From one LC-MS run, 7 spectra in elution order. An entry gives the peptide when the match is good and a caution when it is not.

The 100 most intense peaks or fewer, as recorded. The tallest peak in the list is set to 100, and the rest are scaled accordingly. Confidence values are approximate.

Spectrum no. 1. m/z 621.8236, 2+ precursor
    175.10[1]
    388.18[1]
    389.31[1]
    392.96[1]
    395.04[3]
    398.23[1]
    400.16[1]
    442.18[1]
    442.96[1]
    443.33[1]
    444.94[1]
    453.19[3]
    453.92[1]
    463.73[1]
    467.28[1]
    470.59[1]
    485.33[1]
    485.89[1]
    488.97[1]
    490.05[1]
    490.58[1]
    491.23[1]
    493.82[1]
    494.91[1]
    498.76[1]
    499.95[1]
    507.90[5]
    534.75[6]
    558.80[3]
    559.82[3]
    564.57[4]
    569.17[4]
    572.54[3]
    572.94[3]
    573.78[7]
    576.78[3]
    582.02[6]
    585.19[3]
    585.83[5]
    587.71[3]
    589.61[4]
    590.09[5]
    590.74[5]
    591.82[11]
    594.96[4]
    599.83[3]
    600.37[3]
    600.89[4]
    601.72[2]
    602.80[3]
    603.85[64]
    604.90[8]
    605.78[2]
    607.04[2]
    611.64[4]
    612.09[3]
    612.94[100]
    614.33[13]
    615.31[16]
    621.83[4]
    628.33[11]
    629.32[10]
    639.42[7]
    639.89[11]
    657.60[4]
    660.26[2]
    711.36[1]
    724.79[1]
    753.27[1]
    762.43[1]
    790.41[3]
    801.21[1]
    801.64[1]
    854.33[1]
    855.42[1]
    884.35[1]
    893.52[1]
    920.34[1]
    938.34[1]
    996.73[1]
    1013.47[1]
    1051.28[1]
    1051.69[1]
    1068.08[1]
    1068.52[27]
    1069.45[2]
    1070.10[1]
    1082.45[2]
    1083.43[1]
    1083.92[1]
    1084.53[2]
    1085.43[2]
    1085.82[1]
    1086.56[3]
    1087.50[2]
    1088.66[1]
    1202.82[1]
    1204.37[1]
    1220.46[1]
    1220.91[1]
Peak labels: -
Peptide: unassigned

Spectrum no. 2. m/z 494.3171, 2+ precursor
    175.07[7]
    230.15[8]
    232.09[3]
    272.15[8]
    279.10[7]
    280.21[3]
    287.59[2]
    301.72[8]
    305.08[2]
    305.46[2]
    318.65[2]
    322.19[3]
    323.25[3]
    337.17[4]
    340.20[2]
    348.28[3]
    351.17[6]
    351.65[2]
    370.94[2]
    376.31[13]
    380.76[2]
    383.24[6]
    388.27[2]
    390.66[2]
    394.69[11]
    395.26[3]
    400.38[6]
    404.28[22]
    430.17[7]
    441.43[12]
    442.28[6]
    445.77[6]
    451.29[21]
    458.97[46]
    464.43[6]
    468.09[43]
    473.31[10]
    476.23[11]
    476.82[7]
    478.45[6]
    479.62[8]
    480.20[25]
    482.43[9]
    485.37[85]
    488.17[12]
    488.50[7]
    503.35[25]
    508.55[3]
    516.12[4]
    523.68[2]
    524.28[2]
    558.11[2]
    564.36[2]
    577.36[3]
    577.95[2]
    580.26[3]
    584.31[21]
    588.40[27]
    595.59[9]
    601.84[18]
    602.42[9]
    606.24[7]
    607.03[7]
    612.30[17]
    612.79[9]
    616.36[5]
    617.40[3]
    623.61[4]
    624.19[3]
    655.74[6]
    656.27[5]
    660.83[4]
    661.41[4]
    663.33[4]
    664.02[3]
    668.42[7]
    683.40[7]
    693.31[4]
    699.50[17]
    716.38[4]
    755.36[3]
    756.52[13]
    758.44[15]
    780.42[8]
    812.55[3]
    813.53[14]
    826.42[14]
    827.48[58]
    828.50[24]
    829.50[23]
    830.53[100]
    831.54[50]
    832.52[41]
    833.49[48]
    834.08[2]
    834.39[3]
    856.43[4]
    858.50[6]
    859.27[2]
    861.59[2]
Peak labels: -
Peptide: not identified

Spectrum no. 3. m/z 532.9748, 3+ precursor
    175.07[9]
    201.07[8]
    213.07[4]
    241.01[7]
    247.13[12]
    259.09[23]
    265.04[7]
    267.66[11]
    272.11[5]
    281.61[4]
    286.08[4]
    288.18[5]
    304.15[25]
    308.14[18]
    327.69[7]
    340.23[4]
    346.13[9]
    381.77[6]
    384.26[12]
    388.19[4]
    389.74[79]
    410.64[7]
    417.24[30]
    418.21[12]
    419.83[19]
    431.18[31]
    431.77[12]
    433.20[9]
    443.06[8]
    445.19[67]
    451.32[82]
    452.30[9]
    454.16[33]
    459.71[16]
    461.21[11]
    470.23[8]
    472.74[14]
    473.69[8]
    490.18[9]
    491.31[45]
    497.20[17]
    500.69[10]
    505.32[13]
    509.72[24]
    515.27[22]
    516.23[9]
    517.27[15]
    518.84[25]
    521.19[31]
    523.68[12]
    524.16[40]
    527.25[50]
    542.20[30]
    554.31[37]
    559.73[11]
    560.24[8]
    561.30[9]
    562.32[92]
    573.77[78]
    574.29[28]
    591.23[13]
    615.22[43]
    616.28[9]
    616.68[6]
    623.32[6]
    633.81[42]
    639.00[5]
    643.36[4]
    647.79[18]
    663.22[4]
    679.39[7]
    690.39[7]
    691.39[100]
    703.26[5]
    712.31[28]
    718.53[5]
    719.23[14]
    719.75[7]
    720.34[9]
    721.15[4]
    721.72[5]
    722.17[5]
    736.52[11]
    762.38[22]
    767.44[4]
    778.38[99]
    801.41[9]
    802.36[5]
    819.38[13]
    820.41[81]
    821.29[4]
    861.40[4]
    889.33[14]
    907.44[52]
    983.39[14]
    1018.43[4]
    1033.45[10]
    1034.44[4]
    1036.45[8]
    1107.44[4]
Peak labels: -
Peptide: unassigned

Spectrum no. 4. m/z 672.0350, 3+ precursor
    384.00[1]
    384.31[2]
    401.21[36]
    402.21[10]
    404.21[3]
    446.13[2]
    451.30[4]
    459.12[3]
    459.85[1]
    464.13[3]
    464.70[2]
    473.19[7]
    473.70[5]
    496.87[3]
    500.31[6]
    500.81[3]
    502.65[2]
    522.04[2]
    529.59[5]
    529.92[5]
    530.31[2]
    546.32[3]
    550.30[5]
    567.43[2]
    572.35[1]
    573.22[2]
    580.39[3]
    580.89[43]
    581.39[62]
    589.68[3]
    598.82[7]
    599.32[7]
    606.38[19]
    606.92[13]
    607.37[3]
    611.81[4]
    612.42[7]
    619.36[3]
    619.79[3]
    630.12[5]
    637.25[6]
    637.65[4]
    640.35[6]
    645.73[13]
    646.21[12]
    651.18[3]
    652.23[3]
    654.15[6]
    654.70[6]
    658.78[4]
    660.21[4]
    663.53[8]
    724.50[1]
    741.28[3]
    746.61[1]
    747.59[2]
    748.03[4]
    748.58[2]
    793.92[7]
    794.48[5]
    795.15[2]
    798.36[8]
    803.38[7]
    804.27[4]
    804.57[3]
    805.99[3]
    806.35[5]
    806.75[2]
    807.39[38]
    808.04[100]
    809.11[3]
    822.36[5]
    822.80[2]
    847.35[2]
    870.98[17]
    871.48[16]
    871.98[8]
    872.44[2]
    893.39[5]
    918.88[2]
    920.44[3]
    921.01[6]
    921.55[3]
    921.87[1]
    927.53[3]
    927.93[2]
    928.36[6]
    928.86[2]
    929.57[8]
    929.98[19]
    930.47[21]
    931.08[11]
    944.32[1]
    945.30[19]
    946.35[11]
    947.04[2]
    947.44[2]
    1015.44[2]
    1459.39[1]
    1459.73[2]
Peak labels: -
Peptide: unassigned

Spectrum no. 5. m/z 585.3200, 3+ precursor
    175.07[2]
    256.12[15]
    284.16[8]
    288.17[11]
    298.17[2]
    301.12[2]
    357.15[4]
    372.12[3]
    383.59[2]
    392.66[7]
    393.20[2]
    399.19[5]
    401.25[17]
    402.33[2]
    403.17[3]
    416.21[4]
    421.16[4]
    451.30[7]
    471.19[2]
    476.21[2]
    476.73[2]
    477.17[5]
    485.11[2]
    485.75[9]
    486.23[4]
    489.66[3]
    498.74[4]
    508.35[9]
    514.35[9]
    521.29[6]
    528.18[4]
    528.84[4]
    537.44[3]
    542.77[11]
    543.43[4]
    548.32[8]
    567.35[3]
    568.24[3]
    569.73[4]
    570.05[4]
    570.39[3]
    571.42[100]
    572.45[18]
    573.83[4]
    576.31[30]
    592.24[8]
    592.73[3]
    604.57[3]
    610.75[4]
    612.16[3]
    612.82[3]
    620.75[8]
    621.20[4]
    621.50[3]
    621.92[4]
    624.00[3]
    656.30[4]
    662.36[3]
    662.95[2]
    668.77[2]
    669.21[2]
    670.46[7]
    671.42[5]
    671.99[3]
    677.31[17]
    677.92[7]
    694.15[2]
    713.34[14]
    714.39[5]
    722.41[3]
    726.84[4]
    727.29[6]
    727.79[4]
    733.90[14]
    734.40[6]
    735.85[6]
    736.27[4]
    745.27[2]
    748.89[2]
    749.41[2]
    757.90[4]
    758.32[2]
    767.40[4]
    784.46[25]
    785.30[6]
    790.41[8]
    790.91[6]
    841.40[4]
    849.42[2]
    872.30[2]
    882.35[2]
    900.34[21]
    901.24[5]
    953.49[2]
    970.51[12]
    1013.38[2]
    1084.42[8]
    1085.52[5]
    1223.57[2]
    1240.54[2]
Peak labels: -
Peptide: unknown

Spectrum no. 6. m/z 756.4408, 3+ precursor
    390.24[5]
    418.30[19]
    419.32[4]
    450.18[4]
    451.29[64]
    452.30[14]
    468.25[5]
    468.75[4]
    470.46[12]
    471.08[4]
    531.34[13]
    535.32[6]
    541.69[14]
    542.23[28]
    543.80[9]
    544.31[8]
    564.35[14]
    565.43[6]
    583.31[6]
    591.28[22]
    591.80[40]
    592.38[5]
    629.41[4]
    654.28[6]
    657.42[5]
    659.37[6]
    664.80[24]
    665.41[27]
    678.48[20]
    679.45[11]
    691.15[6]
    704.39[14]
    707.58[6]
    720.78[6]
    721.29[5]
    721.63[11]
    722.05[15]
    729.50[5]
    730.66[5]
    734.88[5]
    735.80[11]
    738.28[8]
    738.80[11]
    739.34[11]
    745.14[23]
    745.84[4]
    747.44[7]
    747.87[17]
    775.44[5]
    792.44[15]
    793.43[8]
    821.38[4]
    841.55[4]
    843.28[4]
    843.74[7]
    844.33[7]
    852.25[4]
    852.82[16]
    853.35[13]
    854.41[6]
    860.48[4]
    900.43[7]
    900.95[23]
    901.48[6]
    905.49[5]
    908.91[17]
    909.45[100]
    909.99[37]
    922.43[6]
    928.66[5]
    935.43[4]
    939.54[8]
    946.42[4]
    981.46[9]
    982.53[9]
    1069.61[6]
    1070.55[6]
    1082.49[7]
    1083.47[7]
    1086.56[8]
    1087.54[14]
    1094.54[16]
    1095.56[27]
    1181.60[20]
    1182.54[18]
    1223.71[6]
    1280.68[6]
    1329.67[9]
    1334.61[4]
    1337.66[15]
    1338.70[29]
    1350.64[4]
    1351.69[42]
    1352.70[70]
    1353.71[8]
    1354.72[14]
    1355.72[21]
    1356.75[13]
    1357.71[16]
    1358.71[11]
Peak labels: -
Peptide: unassigned

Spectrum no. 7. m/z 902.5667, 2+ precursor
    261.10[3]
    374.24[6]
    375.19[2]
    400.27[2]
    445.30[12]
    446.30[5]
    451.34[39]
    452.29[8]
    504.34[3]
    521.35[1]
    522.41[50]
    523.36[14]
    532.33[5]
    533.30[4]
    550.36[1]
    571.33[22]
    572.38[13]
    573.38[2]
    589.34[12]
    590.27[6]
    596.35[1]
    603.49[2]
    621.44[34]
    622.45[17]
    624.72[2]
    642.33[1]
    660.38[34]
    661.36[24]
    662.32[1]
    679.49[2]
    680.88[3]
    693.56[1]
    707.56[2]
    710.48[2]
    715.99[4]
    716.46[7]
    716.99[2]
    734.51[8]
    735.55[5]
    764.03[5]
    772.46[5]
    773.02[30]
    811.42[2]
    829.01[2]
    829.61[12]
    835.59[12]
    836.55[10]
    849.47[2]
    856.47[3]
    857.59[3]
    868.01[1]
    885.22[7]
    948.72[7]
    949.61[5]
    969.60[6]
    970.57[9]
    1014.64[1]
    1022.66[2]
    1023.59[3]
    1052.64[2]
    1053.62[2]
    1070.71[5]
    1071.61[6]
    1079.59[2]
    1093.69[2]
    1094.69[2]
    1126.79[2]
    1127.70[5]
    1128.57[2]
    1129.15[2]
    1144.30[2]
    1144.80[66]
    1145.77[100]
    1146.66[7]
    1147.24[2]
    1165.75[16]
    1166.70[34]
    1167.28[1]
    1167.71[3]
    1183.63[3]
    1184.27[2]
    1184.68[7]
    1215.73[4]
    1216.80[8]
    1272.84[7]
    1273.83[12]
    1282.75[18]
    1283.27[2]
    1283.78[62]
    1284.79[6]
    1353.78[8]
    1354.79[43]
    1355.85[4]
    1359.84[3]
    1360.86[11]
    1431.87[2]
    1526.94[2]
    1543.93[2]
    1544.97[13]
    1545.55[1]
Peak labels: -
Peptide: unknown

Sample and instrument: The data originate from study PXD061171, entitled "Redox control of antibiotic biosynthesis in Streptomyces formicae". Sample organism: Streptomyces formicae. Sample details: material: whole-cell biomass; medium: SFM agar; time: 5 days growth. The digest was prepared with trypsin. Tandem mass spectra were obtained on Orbitrap Eclipse by means of CID fragmentation. Fragments were measured at unit resolution, so match them within 0.5 m/z.